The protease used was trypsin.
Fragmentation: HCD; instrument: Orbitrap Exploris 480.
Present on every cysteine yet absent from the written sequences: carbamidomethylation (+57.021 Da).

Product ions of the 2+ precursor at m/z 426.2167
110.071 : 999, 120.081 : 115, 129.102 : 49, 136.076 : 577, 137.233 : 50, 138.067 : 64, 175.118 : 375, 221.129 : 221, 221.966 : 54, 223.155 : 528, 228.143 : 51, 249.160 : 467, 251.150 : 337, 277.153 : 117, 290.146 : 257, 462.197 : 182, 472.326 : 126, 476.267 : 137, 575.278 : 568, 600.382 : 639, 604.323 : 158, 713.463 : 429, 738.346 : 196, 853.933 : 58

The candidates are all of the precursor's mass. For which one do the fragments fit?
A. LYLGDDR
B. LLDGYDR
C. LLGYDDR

LYLGDDR (A).

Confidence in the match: 99%
Labelled peaks:
175.118: y1
290.146: y2
462.197: y4
575.278: y5
738.346: y6
277.153: b2
249.160: a2
136.076: Y immonium